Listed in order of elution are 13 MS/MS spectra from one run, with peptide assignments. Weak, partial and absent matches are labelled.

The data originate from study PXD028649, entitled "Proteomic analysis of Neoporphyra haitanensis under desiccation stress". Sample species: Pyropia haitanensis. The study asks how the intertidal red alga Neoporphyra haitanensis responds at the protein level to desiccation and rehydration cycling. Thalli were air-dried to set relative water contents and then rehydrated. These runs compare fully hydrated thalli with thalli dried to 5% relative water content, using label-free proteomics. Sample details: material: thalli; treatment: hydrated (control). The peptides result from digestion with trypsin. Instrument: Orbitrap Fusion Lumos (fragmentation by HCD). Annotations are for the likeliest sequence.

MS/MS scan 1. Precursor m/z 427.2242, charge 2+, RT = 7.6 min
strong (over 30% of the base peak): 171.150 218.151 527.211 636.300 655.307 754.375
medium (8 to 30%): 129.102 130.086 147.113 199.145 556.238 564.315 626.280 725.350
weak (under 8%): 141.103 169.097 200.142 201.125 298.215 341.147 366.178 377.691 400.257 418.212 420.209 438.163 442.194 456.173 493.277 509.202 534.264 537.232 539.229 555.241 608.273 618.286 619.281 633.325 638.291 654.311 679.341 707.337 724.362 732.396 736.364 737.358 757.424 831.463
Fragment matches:
ion	m/z
y6	655.31
b6	636.30
a2	171.15
y7	754.38
y2	218.15
y1	147.11
b2	199.15
y5	556.24
y1-H2O	129.10
y1-NH3	130.09
VNSD(+21.98) internal	438.16
y7-H2O	736.36
y2-H2O	200.14
a7	679.34
b7	707.34
y7^2+	377.69
y4	442.19
y2-NH3	201.13
b6-H2O	618.29
b3	298.22
First choice: VVVNSDAK with a sodium ion in place of a proton (+21.982 Da) (unlocalised) [0.90]

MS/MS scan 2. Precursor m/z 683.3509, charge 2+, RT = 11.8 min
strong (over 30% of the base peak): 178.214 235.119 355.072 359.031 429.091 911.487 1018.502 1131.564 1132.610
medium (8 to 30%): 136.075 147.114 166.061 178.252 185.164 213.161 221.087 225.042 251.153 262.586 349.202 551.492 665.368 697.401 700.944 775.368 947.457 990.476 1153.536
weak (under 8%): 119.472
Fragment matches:
ion	m/z
b2	235.12
y10	1018.50
y11	1131.56
y9	947.46
y7	775.37
imm. Y	136.08
y1	147.11
First choice: PHLATAGHDYGVK [0.90]
Calculated mass: 1364.6837 Da

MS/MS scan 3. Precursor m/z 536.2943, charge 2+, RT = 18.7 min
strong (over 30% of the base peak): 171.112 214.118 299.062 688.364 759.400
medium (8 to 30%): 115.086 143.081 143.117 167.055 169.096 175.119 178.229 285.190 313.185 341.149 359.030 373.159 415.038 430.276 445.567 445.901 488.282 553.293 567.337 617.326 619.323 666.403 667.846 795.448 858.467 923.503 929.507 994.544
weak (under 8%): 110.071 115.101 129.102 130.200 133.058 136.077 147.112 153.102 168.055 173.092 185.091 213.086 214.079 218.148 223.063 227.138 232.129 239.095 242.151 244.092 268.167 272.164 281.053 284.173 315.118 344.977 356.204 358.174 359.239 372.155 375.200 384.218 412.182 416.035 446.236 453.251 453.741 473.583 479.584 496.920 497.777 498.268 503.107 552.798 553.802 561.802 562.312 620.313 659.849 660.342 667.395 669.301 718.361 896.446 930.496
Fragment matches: no ion series assigned
First choice: no confident match

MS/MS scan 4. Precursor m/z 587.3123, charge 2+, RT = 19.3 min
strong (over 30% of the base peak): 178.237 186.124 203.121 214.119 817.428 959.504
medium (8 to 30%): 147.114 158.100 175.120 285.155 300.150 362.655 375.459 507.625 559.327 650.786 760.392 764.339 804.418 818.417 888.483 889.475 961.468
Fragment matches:
ion	m/z
a2	186.12
y10	959.50
b2	214.12
y8	817.43
b3	285.16
y5	559.33
y7	760.39
y1	147.11
First choice: NVAAGSNPMAIK as its M+1 isotope [0.99]
Calculated mass: 1171.6019 Da

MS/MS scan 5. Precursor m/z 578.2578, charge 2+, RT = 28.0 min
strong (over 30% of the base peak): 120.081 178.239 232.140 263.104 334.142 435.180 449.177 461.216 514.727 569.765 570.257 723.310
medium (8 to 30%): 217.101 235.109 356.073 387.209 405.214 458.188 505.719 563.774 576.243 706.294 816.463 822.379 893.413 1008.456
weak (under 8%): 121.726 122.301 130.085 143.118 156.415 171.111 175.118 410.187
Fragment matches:
ion	m/z
y6	723.31
b2	263.10
b3	334.14
y2	232.14
imm. F	120.08
y4	461.22
y8	893.41
y7	822.38
a2	235.11
y5	576.24
y9	1008.46
y6-NH3	706.29
y1	175.12
First choice: FDAVFDNN(+0.98)GR [0.98]
Calculated mass: 1154.4993 Da

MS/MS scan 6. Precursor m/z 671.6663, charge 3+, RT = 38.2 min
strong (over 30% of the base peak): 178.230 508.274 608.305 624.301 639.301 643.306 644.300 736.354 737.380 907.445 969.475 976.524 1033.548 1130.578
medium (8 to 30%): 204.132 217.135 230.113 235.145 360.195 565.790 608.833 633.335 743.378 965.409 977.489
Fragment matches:
ion	m/z
y13^2+	639.30
y12	1130.58
b5	608.31
b6	736.35
y10	976.52
y11	1033.55
y2	204.13
y12^2+	565.79
a2	217.14
TQ internal	230.11
First choice: FPYVTQM(+15.99)PGPT(-18.01)YASSAIGK [0.15]; FPYVTQM(+15.99)PGPTYASS(-18.01)AIGK [0.10]; FPYVTQM(+15.99)PGPTYAS(-18.01)SAIGK [0.10]; something else [0.65]

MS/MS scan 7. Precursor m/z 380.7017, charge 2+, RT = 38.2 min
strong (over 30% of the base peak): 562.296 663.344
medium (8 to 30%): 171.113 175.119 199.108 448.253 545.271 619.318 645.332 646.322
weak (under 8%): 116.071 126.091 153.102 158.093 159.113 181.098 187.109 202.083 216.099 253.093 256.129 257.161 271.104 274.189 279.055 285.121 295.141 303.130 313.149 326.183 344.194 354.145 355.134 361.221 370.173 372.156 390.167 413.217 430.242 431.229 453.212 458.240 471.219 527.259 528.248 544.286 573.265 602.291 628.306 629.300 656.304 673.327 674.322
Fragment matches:
ion	m/z
y6	663.34
y5	562.30
a2	171.11
y1	175.12
y4	448.25
y5-NH3	545.27
y6-NH3	646.32
y6-H2O	645.33
b2	199.11
y3	361.22
y2-NH3	257.16
b2-H2O	181.10
y3-NH3	344.19
y1-NH3	158.09
y2	274.19
y5-H2O	544.29
y4-NH3	431.23
TN internal	216.10
NS internal	202.08
b3-H2O	295.14
SV internal	187.11
y4-H2O	430.24
TNS internal	303.13
SV-CO internal	159.11
TNS-H2O internal	285.12
b3	313.15
First choice: PTNSSVR [0.99]
Calculated mass: 759.3875 Da

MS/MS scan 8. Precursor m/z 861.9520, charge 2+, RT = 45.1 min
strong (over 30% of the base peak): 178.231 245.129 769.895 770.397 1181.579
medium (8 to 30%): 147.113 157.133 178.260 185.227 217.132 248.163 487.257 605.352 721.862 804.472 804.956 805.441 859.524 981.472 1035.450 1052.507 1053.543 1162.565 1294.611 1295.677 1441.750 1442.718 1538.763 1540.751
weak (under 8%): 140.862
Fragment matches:
ion	m/z
y13^2+ isotope	770.40
y13^2+	769.90
y10	1181.58
y8	981.47
a2	157.13
y13	1538.76
y9	1052.51
y2	248.16
PFLE internal	487.26
y1	147.11
First choice: AIPFLEAPEKLDETK and a sodium ion in place of a proton (+21.982 Da), position not fixed by the fragments [0.40]; something else [0.60]

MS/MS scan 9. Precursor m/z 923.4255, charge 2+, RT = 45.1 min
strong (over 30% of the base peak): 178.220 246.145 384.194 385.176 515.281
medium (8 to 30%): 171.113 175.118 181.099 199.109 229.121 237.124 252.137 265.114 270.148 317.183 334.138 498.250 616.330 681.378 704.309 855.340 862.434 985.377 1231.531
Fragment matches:
ion	m/z
y5	515.28
y2	246.15
b8	855.34
a2	237.12
y2-NH3	229.12
y6	616.33
y5-NH3	498.25
b2	265.11
b3-H2O	334.14
y3	317.18
First choice: YTSTDTADFVETPTANI [0.90]
Calculated mass: 1844.8316 Da

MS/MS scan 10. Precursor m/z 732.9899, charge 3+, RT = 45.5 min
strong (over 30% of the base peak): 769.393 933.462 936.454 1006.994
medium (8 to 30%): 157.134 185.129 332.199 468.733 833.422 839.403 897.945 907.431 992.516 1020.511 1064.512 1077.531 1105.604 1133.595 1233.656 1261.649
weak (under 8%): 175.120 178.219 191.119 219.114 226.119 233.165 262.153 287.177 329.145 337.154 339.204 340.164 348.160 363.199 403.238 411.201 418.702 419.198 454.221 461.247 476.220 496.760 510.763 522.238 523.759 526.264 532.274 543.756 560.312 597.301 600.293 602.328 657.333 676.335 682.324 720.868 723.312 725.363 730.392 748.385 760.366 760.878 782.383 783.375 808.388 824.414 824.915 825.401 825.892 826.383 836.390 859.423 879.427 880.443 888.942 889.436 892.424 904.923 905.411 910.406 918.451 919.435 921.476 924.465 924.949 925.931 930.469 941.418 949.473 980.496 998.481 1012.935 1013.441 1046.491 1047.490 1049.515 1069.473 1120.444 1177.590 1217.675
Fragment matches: no ion series assigned
First choice: none found

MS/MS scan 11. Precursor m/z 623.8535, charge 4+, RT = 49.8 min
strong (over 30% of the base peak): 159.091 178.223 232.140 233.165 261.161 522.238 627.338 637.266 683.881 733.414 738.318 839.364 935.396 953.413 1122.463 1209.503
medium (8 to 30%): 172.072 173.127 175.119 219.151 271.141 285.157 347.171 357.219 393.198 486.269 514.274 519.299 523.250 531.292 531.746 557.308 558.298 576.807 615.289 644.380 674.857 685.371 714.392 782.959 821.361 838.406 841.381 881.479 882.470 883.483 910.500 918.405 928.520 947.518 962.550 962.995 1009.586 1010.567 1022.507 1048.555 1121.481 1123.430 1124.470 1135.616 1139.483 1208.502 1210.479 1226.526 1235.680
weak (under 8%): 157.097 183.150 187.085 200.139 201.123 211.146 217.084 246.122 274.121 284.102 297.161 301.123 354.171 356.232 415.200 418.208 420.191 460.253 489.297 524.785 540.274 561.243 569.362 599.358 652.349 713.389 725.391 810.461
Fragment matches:
ion	m/z
y12^2+	683.88
y11^2+	627.34
y13^2+	733.41
y2	232.14
b11-H2O	910.50
y5	557.31
y10^2+	576.81
y9^2+	519.30
y17^2+	883.48
y1	175.12
b12-H2O	1009.59
y8	881.48
y11-H2O	1235.68
y3	347.17
b11	928.52
LTDR internal	486.27
y20-NH3^2+	1010.57
y6	685.37
y14^2+	782.96
y12-H2O^2+	674.86
b6	569.36
b2	157.10
y5-NH3	540.27
y4	460.25
First choice: VGVSLLSAGGSVVLTDRPVQPLN(+0.98)GR [0.99]
Calculated mass: 2491.3758 Da

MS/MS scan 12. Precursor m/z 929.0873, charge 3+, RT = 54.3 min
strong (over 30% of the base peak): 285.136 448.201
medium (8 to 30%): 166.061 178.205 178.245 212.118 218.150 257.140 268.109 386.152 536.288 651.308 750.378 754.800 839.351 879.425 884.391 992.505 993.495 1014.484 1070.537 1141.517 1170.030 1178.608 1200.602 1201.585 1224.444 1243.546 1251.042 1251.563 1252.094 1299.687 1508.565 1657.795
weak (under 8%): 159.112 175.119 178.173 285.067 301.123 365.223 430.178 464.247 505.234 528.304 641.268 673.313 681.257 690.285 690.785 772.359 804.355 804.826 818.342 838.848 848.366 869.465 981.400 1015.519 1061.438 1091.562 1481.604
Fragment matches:
ion	m/z
b2	285.14
b3	448.20
a2	257.14
y9	992.51
y11	1178.61
y5	536.29
y8	879.43
b12^2+	754.80
y7	750.38
y6	651.31
y22^2+	1251.04
b14-H2O^2+ isotope	839.35
b12	1508.57
y15	1657.80
y2	218.15
b14-H2O^2+	838.85
b8	981.40
b7	818.34
y10	1091.56
b11-H2O^2+	681.26
y3	365.22
First choice: FHYGPDTYFDNEVSVLEVDGNFAK with a sodium ion in place of a proton (+21.982 Da); the site is not settled [0.90]

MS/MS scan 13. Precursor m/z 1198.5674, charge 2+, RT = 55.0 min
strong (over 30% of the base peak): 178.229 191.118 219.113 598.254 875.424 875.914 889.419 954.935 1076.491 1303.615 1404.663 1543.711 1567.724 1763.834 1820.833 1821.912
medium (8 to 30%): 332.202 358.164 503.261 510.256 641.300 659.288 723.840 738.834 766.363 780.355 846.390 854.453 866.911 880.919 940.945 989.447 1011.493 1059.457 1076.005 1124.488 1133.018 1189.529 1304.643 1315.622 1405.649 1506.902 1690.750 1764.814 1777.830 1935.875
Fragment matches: no ion series assigned
First choice: unknown